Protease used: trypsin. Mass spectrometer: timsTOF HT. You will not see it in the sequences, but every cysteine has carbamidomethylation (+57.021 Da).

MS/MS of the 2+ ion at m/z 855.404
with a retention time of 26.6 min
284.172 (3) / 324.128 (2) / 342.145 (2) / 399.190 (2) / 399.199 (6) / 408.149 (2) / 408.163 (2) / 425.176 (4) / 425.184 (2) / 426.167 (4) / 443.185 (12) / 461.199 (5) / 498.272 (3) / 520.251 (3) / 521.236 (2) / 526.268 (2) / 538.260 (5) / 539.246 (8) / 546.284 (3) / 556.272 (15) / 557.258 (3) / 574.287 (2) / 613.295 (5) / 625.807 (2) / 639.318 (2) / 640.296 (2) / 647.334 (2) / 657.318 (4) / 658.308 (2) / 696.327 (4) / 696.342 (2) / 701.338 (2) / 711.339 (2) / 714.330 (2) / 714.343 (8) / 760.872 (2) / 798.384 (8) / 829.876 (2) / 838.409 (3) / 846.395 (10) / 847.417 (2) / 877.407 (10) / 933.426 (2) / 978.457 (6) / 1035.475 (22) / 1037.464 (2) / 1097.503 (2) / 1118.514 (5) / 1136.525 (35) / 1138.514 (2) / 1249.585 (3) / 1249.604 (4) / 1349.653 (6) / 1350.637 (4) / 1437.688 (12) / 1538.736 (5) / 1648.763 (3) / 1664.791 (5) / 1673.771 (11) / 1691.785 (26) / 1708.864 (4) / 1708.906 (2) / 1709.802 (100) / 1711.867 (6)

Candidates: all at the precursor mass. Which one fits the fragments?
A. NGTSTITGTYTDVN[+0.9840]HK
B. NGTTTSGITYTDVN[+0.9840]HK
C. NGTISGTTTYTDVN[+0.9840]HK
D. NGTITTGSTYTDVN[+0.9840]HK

It is A, NGTSTITGTYTDVN[+0.9840]HK. Series b and y, matched ions: 16 for A, 11 for B, 11 for C and 11 for D.

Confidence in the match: 99%
Assigned peaks:
y2	284.172
y3	399.199
y4	498.272
y5	613.295
y6	714.343
y7	877.407
y8	978.457
y9	1035.475
y10	1136.525
y11	1249.604
y13	1437.688
y14	1538.736
y15++	798.384
b5	461.199
b6	574.287
b11	1097.503
y6-H2O	696.327
y10-H2O	1118.514
y14-H2O++	760.872
b4-H2O	342.145
b5-H2O	443.185
b6-H2O	556.272
b6-NH3	557.258
b7-H2O	657.318
b7-NH3	658.308
precursor-H2O++	846.395
precursor	1709.802